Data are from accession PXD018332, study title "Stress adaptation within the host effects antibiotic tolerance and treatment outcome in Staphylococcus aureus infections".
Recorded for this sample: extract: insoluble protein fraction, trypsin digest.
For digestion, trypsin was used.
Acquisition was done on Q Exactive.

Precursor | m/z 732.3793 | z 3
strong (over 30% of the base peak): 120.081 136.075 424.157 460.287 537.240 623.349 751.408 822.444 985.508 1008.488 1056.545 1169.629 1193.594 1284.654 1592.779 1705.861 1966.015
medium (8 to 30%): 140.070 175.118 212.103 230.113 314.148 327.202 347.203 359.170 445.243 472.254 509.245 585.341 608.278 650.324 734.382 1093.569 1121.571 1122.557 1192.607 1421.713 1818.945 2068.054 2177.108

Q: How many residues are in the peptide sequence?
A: A total of 20 residues.

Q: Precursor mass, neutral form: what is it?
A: The expression (m/z − 1.00728) × 3 evaluates to 2194.116 Da.

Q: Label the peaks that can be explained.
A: {"175.12": "y1", "347.20": "y3", "460.29": "y4", "623.35": "y5", "751.41": "y6", "822.44": "y7", "985.51": "y8", "1056.55": "y9", "1169.63": "y10", "1284.65": "y11", "1421.71": "y12", "1592.78": "y15", "1705.86": "y16", "1818.95": "y17", "1966.02": "y18", "230.11": "b2", "734.38": "y6-NH3", "212.10": "b2-H2O", "359.17": "b3-H2O", "472.25": "b4-H2O", "585.34": "b5-H2O", "1008.49": "b10-H2O", "1121.57": "b11-H2O", "1122.56": "b11-NH3", "1192.61": "b12-H2O", "1193.59": "b12-NH3", "120.08": "imm. F", "136.08": "imm. Y"}

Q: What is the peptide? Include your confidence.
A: QTFLLGGGHDIAYAQYLATR
Est. probability: 0.99